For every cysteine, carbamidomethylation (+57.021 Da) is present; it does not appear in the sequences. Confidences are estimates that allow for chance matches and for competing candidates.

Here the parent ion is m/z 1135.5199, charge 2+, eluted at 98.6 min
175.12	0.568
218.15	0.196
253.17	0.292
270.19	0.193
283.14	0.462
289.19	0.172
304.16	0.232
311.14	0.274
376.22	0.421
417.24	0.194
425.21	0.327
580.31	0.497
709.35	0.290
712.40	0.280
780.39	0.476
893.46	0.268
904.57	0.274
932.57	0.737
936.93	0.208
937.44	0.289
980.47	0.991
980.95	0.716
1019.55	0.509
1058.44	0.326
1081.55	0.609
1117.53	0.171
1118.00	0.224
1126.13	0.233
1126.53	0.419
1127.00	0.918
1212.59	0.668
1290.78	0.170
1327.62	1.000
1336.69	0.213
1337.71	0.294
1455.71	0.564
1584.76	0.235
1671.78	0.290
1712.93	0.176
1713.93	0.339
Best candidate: FYSSNSEKDMTSLAEYIER
Confidence: secure, 99%
Elemental formula: C98H148N24O36S; Error: +1.9 ppm; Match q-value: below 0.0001; Species: Nematostella vectensis; Observed mass: 2269.025 Da
Peaks accounted for:
175.12	0.568 = y1
218.15	0.196 = n/a
253.17	0.292 = n/a
270.19	0.193 = n/a
283.14	0.462 = a2
289.19	0.172 = n/a
304.16	0.232 = y2
311.14	0.274 = b2
376.22	0.421 = n/a
417.24	0.194 = y3
425.21	0.327 = n/a
580.31	0.497 = y4
709.35	0.290 = y5
712.40	0.280 = n/a
780.39	0.476 = y6
893.46	0.268 = y7
904.57	0.274 = n/a
932.57	0.737 = n/a
936.93	0.208 = y16++
937.44	0.289 = y16++ isotope
980.47	0.991 = n/a
980.95	0.716 = n/a
1019.55	0.509 = n/a
1058.44	0.326 = b9
1081.55	0.609 = y9
1117.53	0.171 = n/a
1118.00	0.224 = n/a
1126.13	0.233 = n/a
1126.53	0.419 = n/a
1127.00	0.918 = precursor-NH3++
1212.59	0.668 = y10
1290.78	0.170 = n/a
1327.62	1.000 = y11
1336.69	0.213 = n/a
1337.71	0.294 = n/a
1455.71	0.564 = y12
1584.76	0.235 = y13
1671.78	0.290 = y14
1712.93	0.176 = n/a
1713.93	0.339 = n/a

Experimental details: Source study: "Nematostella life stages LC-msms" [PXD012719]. The material is from Nematostella vectensis. The protease used was trypsin. Acquired on Q Exactive with HCD.